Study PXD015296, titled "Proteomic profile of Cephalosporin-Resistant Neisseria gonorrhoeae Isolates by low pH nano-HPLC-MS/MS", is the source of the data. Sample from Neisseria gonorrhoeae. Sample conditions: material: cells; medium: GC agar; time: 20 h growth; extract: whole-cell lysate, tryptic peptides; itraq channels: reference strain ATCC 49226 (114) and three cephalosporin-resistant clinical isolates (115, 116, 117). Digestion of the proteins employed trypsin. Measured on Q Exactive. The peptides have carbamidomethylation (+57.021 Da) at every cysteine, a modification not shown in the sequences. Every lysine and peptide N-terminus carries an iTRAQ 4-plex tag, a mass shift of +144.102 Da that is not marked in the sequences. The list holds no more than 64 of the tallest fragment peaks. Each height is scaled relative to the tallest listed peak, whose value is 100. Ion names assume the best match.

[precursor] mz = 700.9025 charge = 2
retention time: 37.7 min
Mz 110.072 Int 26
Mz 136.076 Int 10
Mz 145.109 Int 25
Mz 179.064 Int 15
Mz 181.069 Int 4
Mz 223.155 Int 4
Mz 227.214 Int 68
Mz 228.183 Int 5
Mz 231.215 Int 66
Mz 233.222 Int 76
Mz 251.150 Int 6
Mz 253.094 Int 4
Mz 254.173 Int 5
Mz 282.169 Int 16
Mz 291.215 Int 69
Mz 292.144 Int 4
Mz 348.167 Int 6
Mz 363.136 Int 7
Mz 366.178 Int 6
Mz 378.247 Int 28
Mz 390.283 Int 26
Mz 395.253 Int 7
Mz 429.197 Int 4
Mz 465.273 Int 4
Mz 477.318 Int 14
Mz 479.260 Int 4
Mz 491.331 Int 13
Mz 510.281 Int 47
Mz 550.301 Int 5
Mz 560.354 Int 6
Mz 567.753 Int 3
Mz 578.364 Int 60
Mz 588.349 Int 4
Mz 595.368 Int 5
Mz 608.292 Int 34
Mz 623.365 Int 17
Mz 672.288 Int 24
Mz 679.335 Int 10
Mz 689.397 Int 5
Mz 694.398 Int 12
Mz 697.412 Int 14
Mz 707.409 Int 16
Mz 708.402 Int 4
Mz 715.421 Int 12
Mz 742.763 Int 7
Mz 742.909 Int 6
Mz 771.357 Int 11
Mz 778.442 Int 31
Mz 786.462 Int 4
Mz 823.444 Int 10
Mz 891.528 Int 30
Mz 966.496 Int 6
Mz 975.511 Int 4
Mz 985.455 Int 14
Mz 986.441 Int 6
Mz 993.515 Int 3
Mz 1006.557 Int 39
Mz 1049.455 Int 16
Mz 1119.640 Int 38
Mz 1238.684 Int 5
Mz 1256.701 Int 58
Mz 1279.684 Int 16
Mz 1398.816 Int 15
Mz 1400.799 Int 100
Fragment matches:
1400.799,parent+
291.215,y1+
578.364,y4+
510.281,b3+
1006.557,y8+
1119.640,y9+
778.442,y6+
891.528,y7+
110.072,imm(H)
390.283,y2+
145.109,cleaved tag
623.365,b4+
707.409,y5+
282.169,b1+
491.331,y3+
694.398,b5+
823.444,b6+
395.253,b2+
560.354,y4-H2O+
689.397,y5-H2O+
595.368,a4+
254.173,a1+
429.197,internal-DLAE
993.515,b8-H2O+
Peptide: HLDLAESTVK
Probability correct: 0.99
Modified residues: only the fixed ones
Formula: C56[13C]6H105N15[15N]2O19
Monoisotopic mass: 1399.7915 Da
Mass error: -0.7 ppm
Matched intensity: 50%
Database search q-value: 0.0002
Measured neutral mass: 1399.790 Da
Stretches of unproven order: none
Probable co-eluting peptide: M(ox)QHDVYDYTAHTVSK [z=3] - y2+ 378.247, y3+ 477.318, b4+ 672.288, y5+ 715.421, b5+ 771.357, y6+ 786.462, b7+ 1049.455